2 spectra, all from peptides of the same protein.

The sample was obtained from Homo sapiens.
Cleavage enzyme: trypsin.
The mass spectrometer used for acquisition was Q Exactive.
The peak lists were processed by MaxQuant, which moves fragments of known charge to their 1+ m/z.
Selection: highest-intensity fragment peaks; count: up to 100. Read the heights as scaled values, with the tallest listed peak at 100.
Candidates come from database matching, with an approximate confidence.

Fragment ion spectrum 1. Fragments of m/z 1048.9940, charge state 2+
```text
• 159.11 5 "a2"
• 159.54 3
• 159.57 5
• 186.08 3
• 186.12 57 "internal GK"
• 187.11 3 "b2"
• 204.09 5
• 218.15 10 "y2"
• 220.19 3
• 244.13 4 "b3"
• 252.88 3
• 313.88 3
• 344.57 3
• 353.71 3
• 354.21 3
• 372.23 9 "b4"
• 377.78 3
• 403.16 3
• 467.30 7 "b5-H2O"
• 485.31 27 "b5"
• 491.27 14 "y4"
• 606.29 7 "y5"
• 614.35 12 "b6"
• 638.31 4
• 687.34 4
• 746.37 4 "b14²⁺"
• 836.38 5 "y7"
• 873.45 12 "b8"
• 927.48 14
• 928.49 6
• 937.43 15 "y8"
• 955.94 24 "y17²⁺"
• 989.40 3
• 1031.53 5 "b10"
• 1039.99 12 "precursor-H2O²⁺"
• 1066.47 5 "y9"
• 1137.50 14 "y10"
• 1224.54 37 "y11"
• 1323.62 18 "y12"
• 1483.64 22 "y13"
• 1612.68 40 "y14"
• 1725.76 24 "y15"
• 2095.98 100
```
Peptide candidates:
* SVGKIEC(cam)VSAETTEDC(cam)IAK (0.99)

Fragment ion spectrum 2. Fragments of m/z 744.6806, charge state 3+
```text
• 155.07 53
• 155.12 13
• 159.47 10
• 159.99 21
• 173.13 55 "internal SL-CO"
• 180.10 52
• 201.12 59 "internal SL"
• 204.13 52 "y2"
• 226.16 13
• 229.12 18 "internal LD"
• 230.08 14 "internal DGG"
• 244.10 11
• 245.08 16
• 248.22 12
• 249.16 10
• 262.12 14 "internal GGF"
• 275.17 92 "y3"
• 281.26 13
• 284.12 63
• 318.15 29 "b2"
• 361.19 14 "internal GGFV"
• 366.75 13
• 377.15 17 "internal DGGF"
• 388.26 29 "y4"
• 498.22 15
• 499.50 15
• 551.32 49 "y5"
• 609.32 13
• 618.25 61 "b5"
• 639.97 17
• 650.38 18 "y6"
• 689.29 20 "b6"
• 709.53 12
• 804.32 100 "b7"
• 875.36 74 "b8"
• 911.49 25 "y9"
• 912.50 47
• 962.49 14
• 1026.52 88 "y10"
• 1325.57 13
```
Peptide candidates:
* (cam)-IM(ox)NGEADAMSLDGGFVYIAGK (0.90)

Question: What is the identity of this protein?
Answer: Serotransferrin (TF, P02787).

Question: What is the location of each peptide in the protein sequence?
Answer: SVGKIECVSAETTEDCIAK (381-399), IMNGEADAMSLDGGFVYIAGK (400-420).

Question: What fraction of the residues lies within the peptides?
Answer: They cover 6% of the protein, 40 of its 698 residues.